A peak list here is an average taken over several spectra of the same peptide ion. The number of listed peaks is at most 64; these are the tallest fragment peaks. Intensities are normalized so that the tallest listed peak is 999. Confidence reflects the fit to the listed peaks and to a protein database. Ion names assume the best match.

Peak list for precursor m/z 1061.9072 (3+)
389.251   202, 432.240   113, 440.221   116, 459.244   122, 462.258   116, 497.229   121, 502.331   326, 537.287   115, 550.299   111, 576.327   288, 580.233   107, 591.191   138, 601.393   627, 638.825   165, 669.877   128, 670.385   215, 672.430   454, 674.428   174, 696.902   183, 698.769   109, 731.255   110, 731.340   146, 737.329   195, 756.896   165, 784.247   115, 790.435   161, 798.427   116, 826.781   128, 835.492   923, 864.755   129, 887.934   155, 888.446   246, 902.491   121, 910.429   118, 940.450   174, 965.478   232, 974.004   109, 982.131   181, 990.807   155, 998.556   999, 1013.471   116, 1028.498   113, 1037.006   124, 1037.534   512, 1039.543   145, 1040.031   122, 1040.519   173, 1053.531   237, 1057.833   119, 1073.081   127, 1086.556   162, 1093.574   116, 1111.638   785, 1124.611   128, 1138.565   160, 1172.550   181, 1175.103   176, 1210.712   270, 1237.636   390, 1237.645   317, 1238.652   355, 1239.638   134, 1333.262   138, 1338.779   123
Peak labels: 389.251 is y3 +TLR, 502.331 is y4 +L, 601.393 is y5 +V, 672.430 is y6 +A, 835.492 is y7 +Y, 998.556 is y8 +Y, 1111.638 is y9 +L, 1210.712 is y10 +V, 1338.779 is y11 +Q, 669.877 is y11++, 798.427 is y13++ +WA, 974.004 is y16++ +FFG, 1073.081 is y18++ +VV, 576.327 is b5, 1039.543 is b8 +YNW, 1138.565 is b9 +V, 1237.645 is b10 +V, 696.902 is y12-NH3++, 965.478 is y16-NH3++, 459.244 is b4-H2O, 497.229 is int(YYAV), 1238.652 is b10 M+1, 1239.638 is b10 M+2
First choice: LYLSVYNWVVFFGWAQVLYYAVLTLR (near certain, 99%)
Calculated mass: 3182.6997 Da; Bonds covered: 14 of 25; Residues the ladder does not order: L1-V5, Y6-W8, F11-G13, W14-A15, T24-R26

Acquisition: Sample origin: Zea mays. MS2 fragmentation method: CID.